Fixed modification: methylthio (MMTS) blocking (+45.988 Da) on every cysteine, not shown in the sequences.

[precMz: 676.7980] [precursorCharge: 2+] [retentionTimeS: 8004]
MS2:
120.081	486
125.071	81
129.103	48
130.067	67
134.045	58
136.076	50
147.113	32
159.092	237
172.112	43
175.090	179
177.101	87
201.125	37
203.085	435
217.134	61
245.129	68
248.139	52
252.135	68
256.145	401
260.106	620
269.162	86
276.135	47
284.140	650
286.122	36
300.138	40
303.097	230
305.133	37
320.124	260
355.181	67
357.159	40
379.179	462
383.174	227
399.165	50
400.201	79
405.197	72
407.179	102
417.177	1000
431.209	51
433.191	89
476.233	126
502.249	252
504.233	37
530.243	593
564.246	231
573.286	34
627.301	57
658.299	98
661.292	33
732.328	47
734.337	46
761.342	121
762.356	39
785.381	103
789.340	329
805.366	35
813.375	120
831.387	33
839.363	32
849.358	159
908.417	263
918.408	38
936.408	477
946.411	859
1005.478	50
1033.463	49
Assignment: MAGFPPGMFPWD
Match probability: 99%
Alternative assignments: none
Theoretical neutral mass: 1351.5730 Da
Precursor error: +6.3 ppm
Matched intensity: 82%
Precursor neutral mass: 1351.581 Da
Fragment matches:
417.177,y3
946.411,y8
284.140,internal-PW
260.106,b3
530.243,internal-PPGMF
120.081,immonium F
936.408,b9
379.179,a4
203.085,b2
256.145,internal-PW-CO
789.340,b8
908.417,a9
320.124,y2
159.092,immonium W
564.246,y4
383.174,internal-PPGM
175.090,a2
849.358,y7
476.233,a5
761.342,a8
407.179,b4
658.299,b7
433.191,internal-PGMF
252.135,internal-PPG
245.129,internal-FP
217.134,internal-FP-CO
134.045,y1
431.209,internal-FPW
399.165,y3-H2O
1033.463,b10
276.135,internal-AGF
918.408,b9-H2O
504.233,b5
286.122,internal-PGM

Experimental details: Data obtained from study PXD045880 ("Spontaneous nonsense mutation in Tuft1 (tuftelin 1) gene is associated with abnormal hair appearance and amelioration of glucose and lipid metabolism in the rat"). The sample under study is from Rattus norvegicus. Sample conditions: strain: BXH6 recombinant inbred; material: liver; genotype: wild type. Enzyme: trypsin. Spectra from Orbitrap Exploris 480, fragmentation method HCD.